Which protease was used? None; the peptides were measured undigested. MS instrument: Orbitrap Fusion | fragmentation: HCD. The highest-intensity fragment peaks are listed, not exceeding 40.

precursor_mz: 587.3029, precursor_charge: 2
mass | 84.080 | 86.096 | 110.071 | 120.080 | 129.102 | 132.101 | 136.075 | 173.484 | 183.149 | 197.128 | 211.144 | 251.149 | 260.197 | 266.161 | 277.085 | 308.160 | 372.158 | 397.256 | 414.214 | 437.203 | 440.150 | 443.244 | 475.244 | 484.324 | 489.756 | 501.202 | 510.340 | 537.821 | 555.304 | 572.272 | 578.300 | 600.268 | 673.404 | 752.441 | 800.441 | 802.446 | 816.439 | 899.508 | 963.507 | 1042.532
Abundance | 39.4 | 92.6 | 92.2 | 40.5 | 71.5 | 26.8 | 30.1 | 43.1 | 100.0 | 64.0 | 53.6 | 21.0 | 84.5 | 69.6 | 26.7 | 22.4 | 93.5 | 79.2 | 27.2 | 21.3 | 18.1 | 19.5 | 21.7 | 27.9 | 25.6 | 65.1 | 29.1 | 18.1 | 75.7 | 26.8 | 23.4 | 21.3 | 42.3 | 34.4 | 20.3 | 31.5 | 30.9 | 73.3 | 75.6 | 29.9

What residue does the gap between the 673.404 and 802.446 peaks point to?
gap=129.042; residue=glutamate (E); residue mass=129.043

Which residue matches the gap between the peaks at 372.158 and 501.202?
The step is 129.044; glutamate (E) has residue mass 129.043 and matches it.

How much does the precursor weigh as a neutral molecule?
1172.591 Da = 2 × (m/z − 1.00728).

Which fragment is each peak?
132.10 is y1 +I, 260.20 is y2 +K, 397.26 is y3 +H, 510.34 is y4 +I, 673.40 is y5 +Y, 802.45 is y6 +E, 475.24 is y7^2 +M[+15.9949], 372.16 is b3 +[-17.0265]-QIM[+15.9949], 501.20 is b4 +E, 443.24 is y7-CH4SO^2, 308.16 is b3-CH4SO, 437.20 is b4-CH4SO, 600.27 is b5-CH4SO, 197.13 is a2, 555.30 is precursor-CH4SO^2, 578.30 is precursor-H2O^2, 251.15 is int. IH, 266.16 is int. HK, 277.09 is int. M[+15.9949]E, 414.21 is int. YIH, 440.15 is int. M[+15.9949]EY, 84.08 is imm(K-NH3), 86.10 is imm(L/I), 110.07 is imm(H), 136.08 is imm(Y)

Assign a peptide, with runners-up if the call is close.
[-17.0265]-QIM[+15.9949]EYIHKI - 0.99

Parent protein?
Rho guanine nucleotide exchange factor 12 (ARHGEF12, Q9NZN5), residues 1502 to 1510.

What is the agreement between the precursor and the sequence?
m/z (calc) = 587.3023; error = +1.1 ppm.

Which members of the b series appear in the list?
b3 and b4.

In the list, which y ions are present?
y1, y2, y3, y4, y5, y6 and y7.